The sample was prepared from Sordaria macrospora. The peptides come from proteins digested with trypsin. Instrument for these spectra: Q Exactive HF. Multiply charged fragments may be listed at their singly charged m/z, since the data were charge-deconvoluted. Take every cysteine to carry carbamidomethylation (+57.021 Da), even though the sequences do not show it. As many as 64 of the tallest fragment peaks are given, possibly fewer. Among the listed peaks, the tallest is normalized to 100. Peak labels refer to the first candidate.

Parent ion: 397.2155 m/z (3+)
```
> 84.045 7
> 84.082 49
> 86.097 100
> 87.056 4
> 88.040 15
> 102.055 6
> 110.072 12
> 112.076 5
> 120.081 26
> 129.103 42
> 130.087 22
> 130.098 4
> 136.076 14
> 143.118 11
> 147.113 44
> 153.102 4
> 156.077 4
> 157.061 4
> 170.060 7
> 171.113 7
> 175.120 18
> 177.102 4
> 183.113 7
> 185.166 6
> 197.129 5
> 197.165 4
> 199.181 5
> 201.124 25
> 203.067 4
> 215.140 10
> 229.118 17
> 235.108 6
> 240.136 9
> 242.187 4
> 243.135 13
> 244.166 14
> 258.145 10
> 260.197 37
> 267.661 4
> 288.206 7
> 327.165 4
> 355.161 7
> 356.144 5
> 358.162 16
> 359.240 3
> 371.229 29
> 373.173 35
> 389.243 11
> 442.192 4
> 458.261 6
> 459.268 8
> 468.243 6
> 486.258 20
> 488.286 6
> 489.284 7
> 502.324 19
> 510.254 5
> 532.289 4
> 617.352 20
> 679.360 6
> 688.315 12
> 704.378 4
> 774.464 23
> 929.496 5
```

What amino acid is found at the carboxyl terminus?
Lysine (K).

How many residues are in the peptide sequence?
A total of 10 residues.

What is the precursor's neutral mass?
(m/z − 1.00728) × 3 = 1188.625 Da.

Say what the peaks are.
84.045 imm. E-H2O; 84.082 imm. K-NH3; 86.097 imm. L/I; 88.040 imm. D; 102.055 imm. E; 129.103 y1-H2O+; 130.087 y1-NH3+; 147.113 y1+; 183.113 int. LS-H2O; 201.124 int. LS; 203.067 int. SD; 215.140 int. LE-CO; 229.118 int. DL; 240.136 b2-H2O+; 242.187 y2-H2O+; 243.135 int. LE; 258.145 b2+; 260.197 y2+; 355.161 b3-H2O+; 356.144 b3-NH3+; 358.162 int. EDL; 371.229 y3-H2O+; 373.173 b3+; 389.243 y3+; 458.261 a4+; 468.243 b4-H2O+; 486.258 b4+; 502.324 y4+; 617.352 y5+; 688.315 b6+; 704.378 y6+

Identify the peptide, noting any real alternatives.
  KEDLSDLEIK, 0.99